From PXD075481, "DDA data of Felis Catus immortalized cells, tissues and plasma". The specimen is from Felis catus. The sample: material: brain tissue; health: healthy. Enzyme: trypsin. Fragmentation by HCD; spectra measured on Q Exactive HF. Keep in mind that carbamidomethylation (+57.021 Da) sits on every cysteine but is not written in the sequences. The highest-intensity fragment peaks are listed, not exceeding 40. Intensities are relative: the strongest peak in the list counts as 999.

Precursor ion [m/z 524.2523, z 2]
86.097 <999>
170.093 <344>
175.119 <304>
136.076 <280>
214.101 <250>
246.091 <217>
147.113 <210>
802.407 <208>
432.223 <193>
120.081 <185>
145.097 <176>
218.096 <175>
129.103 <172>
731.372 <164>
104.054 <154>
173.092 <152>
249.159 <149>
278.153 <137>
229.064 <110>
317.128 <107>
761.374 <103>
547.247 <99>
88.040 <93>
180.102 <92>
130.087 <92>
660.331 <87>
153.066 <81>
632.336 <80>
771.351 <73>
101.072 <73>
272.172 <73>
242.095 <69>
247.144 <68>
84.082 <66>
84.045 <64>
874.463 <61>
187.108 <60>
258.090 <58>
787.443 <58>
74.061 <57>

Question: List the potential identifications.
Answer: NMAALDAADR (confidence 99%)

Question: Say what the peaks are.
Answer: y(1) 175.119; y(4) 432.223; y(5) 547.247; y(6) 660.331; y(7) 731.372; y(8) 802.407; b(2) 246.091; b(3) 317.128; b(2)-NH3 229.064; a(2) 218.096; immonium L/I 86.097; immonium D 88.040; immonium M 104.054

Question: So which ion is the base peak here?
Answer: mz=86.097; ion=immonium L/I; description=the immonium ion of leucine or isoleucine

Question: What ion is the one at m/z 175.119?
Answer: m/z 175.119 is labelled y(1), which refers to the last residue (R), charge 1+.

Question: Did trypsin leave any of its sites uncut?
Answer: It has none.